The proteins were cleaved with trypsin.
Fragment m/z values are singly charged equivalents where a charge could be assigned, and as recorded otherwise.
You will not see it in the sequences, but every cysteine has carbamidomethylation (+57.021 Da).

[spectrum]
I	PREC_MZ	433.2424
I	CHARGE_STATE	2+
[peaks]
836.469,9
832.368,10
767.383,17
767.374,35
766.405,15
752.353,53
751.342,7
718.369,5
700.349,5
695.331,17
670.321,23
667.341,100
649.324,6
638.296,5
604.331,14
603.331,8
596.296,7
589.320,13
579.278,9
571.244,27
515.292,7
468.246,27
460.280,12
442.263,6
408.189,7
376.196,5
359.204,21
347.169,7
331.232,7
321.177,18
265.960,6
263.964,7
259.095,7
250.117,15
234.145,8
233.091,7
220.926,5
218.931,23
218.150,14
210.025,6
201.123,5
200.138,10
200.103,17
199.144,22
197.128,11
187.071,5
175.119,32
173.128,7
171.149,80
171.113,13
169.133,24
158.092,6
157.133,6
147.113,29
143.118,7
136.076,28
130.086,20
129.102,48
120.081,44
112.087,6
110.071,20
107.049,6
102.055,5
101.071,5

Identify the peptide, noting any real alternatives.
VVAQFSSK (very high)

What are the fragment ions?
Imm-Q (101.071) | Imm-F (120.081) | y1-H2O (129.102) | y1-NH3 (130.086) | y1 (147.113) | a2 (171.149) | b2 (199.144) | y2 (234.145) | y3 (321.177) | int(AQF) (347.169) | y4 (468.246) | y5-NH3 (579.278) | y6-H2O (649.324) | y6 (667.341) | y7 (766.405)